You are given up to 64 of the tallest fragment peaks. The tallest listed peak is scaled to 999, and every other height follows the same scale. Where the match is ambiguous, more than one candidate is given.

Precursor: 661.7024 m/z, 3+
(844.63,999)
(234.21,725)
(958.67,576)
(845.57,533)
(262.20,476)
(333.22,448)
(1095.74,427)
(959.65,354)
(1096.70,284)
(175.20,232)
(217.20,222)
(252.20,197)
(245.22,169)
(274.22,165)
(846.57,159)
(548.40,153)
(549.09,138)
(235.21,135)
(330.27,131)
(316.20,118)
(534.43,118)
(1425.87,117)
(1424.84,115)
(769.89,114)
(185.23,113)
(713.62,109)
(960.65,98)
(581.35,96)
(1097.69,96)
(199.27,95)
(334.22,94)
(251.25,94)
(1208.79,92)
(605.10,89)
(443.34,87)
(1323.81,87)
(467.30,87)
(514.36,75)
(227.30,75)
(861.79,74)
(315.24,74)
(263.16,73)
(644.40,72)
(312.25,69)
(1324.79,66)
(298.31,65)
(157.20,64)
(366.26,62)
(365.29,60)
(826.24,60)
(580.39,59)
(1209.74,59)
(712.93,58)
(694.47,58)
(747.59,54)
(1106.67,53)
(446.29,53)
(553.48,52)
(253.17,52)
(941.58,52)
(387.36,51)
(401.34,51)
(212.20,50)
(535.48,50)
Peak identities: [(157.20, "y1-H2O"), (175.20, "y1"), (234.21, "a2"), (245.22, "b2-NH3"), (262.20, "b2"), (274.22, "y2"), (315.24, "b3-H2O"), (316.20, "b3-NH3"), (333.22, "b3"), (366.26, "y9+++"), (387.36, "y3"), (446.29, "b4"), (534.43, "y4"), (535.48, "y4 iso1"), (548.40, "y9++"), (605.10, "y10++"), (712.93, "y12++"), (747.59, "y6"), (769.89, "y13++"), (826.24, "y14++"), (844.63, "y7"), (845.57, "y7 iso1"), (861.79, "y15++"), (941.58, "y8-NH3"), (958.67, "y8"), (959.65, "y8 iso1"), (1095.74, "y9"), (1096.70, "y9 iso1"), (1208.79, "y10"), (1209.74, "y10 iso1"), (1323.81, "y11"), (1324.79, "y11 iso1"), (1424.84, "y12"), (1425.87, "y12 iso1")]
Candidates: {"NFALITDIHNPNVFLVR": "99%"}
Chemical formula: C92H143N25O24
Calculated mass: 1982.0738 Da
Mass error: +5.8 ppm
Bonds covered: 14 of 16
Protein: Uncharacterized protein (Tb09.160.3260, Q38F77)
Location: 16-32
Organism: Trypanosoma brucei
Precursor neutral mass: 1982.085 Da
Residues the ladder does not order: N1-F2, N12-V13

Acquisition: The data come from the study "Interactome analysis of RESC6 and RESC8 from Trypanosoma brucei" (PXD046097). The sample originates from Trypanosoma brucei. Sample conditions: strain: procyclic form 29-13; material: mitochondrial extract; extract: streptavidin pulldown of biotinylated proteins; genotype: RESC6-TurboID, RESC14 RNAi. Digest: trypsin. MS instrument: Orbitrap Fusion Lumos | fragmentation: HCD. Fragment m/z values are accurate only to about 0.5.